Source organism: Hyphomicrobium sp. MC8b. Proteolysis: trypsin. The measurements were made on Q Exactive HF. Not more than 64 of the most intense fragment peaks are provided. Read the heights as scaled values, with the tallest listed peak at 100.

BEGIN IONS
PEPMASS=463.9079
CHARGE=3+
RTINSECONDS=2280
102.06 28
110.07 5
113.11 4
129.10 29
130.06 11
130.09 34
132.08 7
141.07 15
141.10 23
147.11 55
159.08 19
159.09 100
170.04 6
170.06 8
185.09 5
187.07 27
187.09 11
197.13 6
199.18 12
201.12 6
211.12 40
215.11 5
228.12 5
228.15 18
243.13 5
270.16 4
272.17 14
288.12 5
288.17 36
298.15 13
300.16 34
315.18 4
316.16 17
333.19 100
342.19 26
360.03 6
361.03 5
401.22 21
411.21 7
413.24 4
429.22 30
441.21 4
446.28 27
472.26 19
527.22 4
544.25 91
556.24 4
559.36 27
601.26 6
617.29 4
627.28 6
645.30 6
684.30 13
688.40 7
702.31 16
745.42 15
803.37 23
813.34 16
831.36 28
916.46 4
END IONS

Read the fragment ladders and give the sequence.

The neutral mass is 1388.702 Da for the 3+ precursor at m/z 463.9079.

In the y series, reading runs from the C-terminus and begins at water plus a proton (19.018):
y1 147.11: +128.09 = K
y2 333.19: +186.08 = W
y4 559.36: +226.17 = perhaps L/I + L/I
y5 688.40: +129.04 = E
y6 745.42: +57.02 = G
Last y ion to whole peptide (MH+): 644.29 = a gap of unknown composition

The b-ion series, read from the N-terminus, with a start of 1.007 (one proton):
b2 228.15: +227.14 = possibly A + R, or L/I + N, or Q + V (order not shown)
b3 342.19: +114.04 = N
b4 429.22: +87.03 = S
b5 544.25: +115.03 = D
b6 645.30: +101.05 = T
b7 702.31: +57.01 = G
b8 831.36: +129.05 = E

From these steps alone: [227.14 Da]NSDTGE[226.17 Da]WK.

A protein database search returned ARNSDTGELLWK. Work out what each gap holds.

Gap 227.14 -> AR (227.138)
Gap 226.17 -> LL (226.168)
Its calculated mass is 1388.705 Da, and the precursor gives 1388.702.

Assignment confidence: 0.99
Assigned peaks: 102.06 is immonium E, 129.10 is y1-18, 130.09 is y1-17, 141.07 is internal TG-18, 147.11 is y1, 159.08 is internal TG, 159.09 is immonium W, 187.07 is internal GE, 211.12 is b2-17, 215.11 is b4^2, 228.15 is b2, 243.13 is internal EL, 288.12 is internal TGE, 300.16 is internal GEL, 315.18 is y2-18, 316.16 is y2-17, 333.19 is y2, 342.19 is b3, 401.22 is a4, 411.21 is b4-18, 413.24 is internal GELL, 429.22 is b4, 527.22 is b5-17, 544.25 is b5, 559.36 is y4, 627.28 is b6-18, 645.30 is b6, 684.30 is b7-18, 688.40 is y5, 702.31 is b7, 745.42 is y6, 813.34 is b8-18, 831.36 is b8